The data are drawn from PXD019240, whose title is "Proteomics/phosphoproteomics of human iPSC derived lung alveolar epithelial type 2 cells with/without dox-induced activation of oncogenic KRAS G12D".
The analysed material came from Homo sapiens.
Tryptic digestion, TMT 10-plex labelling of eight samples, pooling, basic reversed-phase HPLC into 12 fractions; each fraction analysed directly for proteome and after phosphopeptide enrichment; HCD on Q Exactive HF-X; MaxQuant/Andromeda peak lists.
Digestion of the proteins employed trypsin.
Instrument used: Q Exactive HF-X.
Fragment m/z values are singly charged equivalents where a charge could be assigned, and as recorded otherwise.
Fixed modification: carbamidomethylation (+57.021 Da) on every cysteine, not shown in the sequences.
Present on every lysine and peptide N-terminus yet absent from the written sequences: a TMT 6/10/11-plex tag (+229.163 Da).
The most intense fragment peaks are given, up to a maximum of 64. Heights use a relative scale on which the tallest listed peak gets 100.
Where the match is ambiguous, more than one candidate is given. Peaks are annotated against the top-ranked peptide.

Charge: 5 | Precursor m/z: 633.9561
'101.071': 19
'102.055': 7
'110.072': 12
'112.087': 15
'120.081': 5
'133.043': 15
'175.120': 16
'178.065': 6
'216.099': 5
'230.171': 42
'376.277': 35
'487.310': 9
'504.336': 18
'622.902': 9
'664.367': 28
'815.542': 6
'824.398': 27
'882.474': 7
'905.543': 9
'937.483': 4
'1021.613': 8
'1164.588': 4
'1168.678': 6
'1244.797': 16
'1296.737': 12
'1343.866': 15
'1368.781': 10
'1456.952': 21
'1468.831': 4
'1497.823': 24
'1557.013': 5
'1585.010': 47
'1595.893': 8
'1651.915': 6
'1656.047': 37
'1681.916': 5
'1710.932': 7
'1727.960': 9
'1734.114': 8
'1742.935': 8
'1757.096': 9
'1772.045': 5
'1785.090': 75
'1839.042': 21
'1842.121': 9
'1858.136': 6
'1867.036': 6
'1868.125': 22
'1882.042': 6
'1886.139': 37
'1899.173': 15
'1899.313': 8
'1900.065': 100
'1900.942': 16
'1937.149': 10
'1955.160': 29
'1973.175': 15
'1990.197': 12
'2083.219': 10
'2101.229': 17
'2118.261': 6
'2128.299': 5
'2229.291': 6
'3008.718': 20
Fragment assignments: 101.071 imm. Q, 102.055 imm. E, 133.043 imm. C(cam), 216.099 internal SQ, 230.171 whole tag, 376.277 y1, 487.310 y2-NH3, 504.336 y2, 622.902 b5^2+, 664.367 y3, 824.398 y4, 937.483 y5, 1244.797 b5, 1343.866 b6, 1456.952 b7, 1557.013 a8, 1585.010 b8, 1656.047 b9, 1757.096 a10, 1785.090 b10, 1858.136 a11, 1868.125 b11-H2O, 1886.139 b11, 1955.160 b12-H2O, 1973.175 b12, 2083.219 b13-H2O, 2101.229 b13, 2229.291 b14
First choice: AKNKDVLQAETSQQLCCQK
Match probability: 0.99
Next best: nothing close
Theoretical neutral mass: 3164.7457 Da
Error: -0.5 ppm
Share of listed intensity explained: 58%
Backbone bonds with an ion: 14 of 18
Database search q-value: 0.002
From protein: Sorting nexin-6 (SNX6, Q9UNH7)
Location: 332-350
Species: Homo sapiens
Order not shown by the fragments: A1-D5